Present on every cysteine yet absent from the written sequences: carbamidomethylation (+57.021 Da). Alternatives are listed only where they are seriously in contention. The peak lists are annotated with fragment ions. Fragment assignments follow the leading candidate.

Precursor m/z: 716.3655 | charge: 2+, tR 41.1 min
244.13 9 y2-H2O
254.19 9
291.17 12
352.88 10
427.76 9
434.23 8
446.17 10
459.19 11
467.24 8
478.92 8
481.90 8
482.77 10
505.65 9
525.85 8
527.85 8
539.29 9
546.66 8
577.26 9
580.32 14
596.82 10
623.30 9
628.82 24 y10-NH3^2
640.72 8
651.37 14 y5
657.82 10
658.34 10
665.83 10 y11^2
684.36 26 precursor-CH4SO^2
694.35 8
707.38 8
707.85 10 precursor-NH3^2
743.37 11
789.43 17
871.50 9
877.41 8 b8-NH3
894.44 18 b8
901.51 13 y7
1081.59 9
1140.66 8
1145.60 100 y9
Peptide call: TGQPM(+15.99)IHIYLDK
How sure: 90%
Calculated monoisotopic mass: 1430.7228 Da; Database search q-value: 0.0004; Protein: RNA-binding protein EWS (EWSR1, A0A3S5ZPJ4); Residues: 398-409; Organism: Bos taurus; Residues whose order the peaks leave open: G2-Q3, P4-M5, I6-H7, Y9-K12

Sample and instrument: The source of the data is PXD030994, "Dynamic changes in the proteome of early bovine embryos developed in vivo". The sample under study is from Bos taurus. The sample: strain: Holstein (donor dams); material: pooled embryos; setting: developed in vivo; time: blastocyst. The protease here was trypsin. Measured on timsTOF Pro.